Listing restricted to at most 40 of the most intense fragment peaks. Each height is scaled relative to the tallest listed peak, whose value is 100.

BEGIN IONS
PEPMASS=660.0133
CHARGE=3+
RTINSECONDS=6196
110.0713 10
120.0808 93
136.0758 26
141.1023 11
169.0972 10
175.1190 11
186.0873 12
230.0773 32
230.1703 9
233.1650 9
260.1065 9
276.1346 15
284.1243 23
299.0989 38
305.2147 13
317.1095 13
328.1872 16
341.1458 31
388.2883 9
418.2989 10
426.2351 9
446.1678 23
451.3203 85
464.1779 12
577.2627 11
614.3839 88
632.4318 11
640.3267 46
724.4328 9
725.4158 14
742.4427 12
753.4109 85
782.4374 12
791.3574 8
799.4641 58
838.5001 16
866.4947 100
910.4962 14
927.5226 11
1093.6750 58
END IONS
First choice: NDSFIVDLFQGQYK[TMTpro] (prob. 99%)
Formula: C85[13C]7H137N19[15N]2O27
Monoisotopic mass: 1977.0168 Da
Mass error: +0.6 ppm
Share of listed intensity explained: 57%
Bonds covered: 10 of 13
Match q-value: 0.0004
Source protein: Ubiquitin carboxyl-terminal hydrolase 19 (Usp19, Q6J1Y9)
Protein positions: 677-690
Order not shown by the fragments: N1-D2, V6-D7, L8-F9
Assigned peaks: {"120.0808": "immonium F", "136.0758": "immonium Y", "186.0873": "QG internal", "230.0773": "b(2)", "276.1346": "FQ internal", "299.0989": "b(3)-H2O", "305.2147": "cleaved tag", "317.1095": "b(3)", "328.1872": "IVD internal", "446.1678": "b(4)-H2O", "451.3203": "y(1)", "464.1779": "b(4)", "577.2627": "b(5)", "614.3839": "y(2)", "724.4328": "y(3)-H2O", "725.4158": "y(3)-NH3", "742.4427": "y(3)", "782.4374": "y(4)-NH3", "791.3574": "b(7)", "799.4641": "y(4)", "910.4962": "y(5)-NH3", "927.5226": "y(5)"}

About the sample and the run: This one is from Rattus norvegicus. The sample: material: hippocampus; time: young adult (8 weeks old at start); tmt mix: ethanol gavage and water gavage rats; fraction: 3. The proteins had been digested by trypsin. Mass spectrometer: Q Exactive HF.